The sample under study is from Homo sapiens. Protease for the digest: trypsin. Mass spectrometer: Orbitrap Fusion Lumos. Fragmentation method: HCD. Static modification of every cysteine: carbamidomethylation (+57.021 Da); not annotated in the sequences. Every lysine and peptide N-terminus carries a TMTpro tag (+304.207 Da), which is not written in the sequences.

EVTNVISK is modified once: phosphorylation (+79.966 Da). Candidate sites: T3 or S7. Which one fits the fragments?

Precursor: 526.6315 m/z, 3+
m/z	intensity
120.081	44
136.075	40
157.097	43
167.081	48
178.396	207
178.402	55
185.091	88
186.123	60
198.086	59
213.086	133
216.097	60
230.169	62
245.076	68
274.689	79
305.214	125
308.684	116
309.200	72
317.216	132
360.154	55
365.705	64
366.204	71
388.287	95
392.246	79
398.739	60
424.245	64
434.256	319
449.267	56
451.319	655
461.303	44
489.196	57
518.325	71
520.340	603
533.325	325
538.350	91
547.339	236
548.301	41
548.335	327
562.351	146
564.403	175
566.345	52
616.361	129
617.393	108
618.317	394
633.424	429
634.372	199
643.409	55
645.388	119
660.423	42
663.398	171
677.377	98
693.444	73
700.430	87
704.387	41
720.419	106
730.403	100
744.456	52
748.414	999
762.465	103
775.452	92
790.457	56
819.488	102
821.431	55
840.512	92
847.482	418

The modification resides on S7; written in full, EVTNVIS[Phospho]K. Ion evidence (y_2+ at 618.317, b_4+ at 748.414 and b_5+ at 847.482) fits S7, not T3.

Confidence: 0.99
What each peak is: 198.086 -> TN-H2O internal, 216.097 -> TN internal, 305.214 -> cleaved tag, 317.216 -> y_3-H3PO4++, 366.204 -> y_3++, 434.256 -> b_1+, 451.319 -> y_1+, 520.340 -> y_2-H3PO4+, 533.325 -> b_2+, 616.361 -> b_3-H2O+, 618.317 -> y_2+, 633.424 -> y_3-H3PO4+, 634.372 -> b_3+, 720.419 -> a_4+, 730.403 -> b_4-H2O+, 748.414 -> b_4+, 819.488 -> a_5+, 847.482 -> b_5+